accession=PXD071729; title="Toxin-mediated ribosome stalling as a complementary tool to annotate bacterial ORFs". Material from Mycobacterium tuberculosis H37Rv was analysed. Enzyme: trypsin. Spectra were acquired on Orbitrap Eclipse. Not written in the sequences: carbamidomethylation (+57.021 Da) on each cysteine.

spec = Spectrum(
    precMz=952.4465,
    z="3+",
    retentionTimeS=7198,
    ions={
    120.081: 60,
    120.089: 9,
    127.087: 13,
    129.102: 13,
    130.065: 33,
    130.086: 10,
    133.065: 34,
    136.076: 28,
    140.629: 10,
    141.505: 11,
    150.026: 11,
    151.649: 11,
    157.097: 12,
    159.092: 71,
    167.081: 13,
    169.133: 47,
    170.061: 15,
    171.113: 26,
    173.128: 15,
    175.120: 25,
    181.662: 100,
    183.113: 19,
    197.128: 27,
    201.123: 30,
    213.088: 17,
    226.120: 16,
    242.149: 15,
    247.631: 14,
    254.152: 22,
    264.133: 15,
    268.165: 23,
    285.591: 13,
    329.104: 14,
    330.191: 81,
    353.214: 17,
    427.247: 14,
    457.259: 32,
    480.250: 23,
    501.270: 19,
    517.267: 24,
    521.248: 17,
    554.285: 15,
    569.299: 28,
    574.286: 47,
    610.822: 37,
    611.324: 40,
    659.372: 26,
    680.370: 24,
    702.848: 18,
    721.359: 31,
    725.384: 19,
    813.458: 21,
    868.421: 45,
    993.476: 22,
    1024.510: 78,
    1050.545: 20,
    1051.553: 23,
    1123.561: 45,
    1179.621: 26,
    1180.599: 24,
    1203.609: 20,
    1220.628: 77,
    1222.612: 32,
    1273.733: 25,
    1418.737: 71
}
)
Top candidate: EVADEMGFGDTWVPTPVGVFFGPDGTK
Confidence: high
PTMs: none
Elemental formula: C131H187N29O41S
Monoisotopic mass: 2854.3160 Da
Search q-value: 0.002
From protein: Cholesterol oxidase (choD, P9WMV9)
Position in protein: 144-170
Neutral mass: 2854.318 Da
Order not shown by the fragments: E1-V13, P14-T15, G18-V19, P23-K27
Marked peaks: 517.267 -> y5 | 574.286 -> y6 | 721.359 -> y7 | 868.421 -> y8 | 1024.510 -> y10 | 1123.561 -> y11 | 1220.628 -> y12 | 610.822 -> y12++ | 1418.737 -> y14 | 129.102 -> y1-H2O | 130.086 -> y1-NH3 | 1203.609 -> y12-NH3 | 201.123 -> a2 | 254.152 -> int(PVG) | 120.081 -> imm(F) | 159.092 -> imm(W) | 611.324 -> y12++ isotope